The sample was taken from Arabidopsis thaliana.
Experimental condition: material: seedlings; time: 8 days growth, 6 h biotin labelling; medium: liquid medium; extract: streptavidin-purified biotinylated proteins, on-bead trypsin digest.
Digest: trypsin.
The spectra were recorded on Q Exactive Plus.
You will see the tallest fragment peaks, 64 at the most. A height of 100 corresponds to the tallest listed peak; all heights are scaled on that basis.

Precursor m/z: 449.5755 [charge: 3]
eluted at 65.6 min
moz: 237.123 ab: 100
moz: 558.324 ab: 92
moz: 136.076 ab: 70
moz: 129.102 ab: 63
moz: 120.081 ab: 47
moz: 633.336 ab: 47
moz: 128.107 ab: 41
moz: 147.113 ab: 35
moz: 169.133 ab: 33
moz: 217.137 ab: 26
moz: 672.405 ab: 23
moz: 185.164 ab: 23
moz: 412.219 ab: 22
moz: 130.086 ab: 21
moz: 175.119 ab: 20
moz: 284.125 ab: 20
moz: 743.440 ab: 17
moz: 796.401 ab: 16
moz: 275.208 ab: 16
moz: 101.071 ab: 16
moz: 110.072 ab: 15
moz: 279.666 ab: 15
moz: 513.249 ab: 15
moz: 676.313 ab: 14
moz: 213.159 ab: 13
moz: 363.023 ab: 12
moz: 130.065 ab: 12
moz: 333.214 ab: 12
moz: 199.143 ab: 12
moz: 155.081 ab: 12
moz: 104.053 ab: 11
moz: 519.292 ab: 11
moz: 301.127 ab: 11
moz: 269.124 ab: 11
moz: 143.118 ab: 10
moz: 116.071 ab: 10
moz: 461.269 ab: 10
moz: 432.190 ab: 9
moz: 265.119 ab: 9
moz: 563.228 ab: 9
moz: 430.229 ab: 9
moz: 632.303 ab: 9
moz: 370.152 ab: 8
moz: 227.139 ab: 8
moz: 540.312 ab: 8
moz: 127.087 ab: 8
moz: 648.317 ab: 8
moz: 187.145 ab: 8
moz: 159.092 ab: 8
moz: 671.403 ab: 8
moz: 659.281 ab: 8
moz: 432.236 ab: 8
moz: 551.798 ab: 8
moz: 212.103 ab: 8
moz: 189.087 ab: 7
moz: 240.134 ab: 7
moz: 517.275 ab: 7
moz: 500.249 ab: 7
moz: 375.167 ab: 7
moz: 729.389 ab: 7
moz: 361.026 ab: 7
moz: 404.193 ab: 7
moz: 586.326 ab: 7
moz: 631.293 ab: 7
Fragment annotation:
558.324 y_5
136.076 immonium Y
129.102 y_1-H2O
147.113 y_1
217.137 a_2
412.219 int PGEK
130.086 y_1-NH3
284.125 int PGE
275.208 y_2
279.666 y_5(2+)
513.249 b_5
676.313 b_6
104.053 immonium M
269.124 int GPN
461.269 y_4
432.190 int GPNY
540.312 y_5-H2O
648.317 a_6
671.403 y_6
659.281 b_6-NH3
551.798 y_10(2+)
375.167 int PNY
Call: IMGPNYIPGEKK
Probability: 99%
Modified residues: none; Chemical formula: C61H99N15O17S; Mass error: -1.3 ppm; Protein: Elongation factor 2 (LOS1, Q9ASR1); Position in protein: 411-422; Observed mass: 1345.705 Da; Order taken from the database: I1-M2, G3-N5, G9-E10